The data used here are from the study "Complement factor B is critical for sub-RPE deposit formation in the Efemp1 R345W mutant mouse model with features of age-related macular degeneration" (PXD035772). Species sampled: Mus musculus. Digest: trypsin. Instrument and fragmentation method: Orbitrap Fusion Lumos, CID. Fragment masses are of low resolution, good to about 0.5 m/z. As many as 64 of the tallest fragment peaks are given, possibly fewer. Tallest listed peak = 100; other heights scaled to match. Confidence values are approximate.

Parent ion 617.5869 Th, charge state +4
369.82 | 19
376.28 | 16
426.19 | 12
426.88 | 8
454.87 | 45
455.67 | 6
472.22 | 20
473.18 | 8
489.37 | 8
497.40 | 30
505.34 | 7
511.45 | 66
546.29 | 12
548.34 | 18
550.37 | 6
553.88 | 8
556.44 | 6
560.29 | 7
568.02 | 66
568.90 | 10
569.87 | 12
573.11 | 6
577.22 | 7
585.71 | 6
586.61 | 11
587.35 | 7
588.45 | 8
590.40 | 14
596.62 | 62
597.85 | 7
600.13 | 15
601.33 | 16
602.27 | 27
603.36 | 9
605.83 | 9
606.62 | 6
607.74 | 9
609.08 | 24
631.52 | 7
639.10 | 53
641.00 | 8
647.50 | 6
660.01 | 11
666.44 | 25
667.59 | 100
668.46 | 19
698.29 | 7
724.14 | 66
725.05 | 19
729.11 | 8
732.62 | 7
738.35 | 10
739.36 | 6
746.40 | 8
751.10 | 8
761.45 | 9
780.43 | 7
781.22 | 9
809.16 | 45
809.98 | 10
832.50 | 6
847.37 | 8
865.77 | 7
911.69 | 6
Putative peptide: RAEDEHLGILGPPIHANVGDK[TMT6plex]
Match probability: 0.99
Lower-ranked matches: nothing close
Mods: a TMT 6/10/11-plex tag on K21 | Elemental formula: C105[13C]4H176N31[15N]O33 | Error: +0.1 ppm | Matched intensity: 61% | Backbone bonds with an ion: 14 of 20 | Observed mass: 2466.318 Da
Fragment assignments: 667.59 = y11 2+, 568.02 = b10 2+, 724.14 = y12 2+, 511.45 = b9 2+, 596.62 = b11 2+, 639.10 = y10 2+, 454.87 = b8 2+, 809.16 = y14 2+, 472.22 = b4, 369.82 = b6 2+, 548.34 = y3, 376.28 = y1, 601.33 = b5, 590.40 = y9 2+, 569.87 = b16 3+, 738.35 = b6, 761.45 = y5, 473.18 = b4 isotope, 865.77 = y15 2+, 780.43 = y13 2+, 647.50 = y4, 739.36 = b6 isotope, 832.50 = y6